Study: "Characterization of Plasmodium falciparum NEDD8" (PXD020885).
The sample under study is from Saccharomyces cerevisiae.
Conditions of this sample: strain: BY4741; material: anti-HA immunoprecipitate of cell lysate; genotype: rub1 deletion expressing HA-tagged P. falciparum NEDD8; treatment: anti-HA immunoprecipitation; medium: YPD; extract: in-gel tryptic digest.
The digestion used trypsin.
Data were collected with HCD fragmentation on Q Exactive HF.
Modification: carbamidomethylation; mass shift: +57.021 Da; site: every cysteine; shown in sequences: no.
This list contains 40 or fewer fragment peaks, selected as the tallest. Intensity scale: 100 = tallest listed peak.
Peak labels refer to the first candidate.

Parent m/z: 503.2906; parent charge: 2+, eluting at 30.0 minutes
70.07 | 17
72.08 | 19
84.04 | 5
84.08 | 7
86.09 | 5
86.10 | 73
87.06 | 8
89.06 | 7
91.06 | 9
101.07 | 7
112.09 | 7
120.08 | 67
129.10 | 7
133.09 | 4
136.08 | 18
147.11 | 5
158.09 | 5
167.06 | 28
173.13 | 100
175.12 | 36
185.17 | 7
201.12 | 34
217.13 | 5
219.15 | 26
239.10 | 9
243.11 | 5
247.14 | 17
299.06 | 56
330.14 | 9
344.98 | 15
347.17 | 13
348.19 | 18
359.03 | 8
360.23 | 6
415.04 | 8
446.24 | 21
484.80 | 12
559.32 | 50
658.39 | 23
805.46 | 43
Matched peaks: 72.08 = imm. V | 86.10 = imm. L/I | 112.09 = imm. R-NH3 | 120.08 = imm. F | 158.09 = y1-NH3 | 173.13 = a2 | 175.12 = y1 | 201.12 = b2 | 219.15 = internal FV-CO | 247.14 = internal FV | 330.14 = y3-NH3 | 347.17 = y3 | 348.19 = b3 | 360.23 = internal IFV | 446.24 = y4 | 559.32 = y5 | 658.39 = y6 | 805.46 = y7
Candidate sequences:
- SIFVIVGDR (99%)
Calculated mass: 1004.5655 Da
Protein: RNA cytidine acetyltransferase (KRE33, P53914)
Protein's organism: Saccharomyces cerevisiae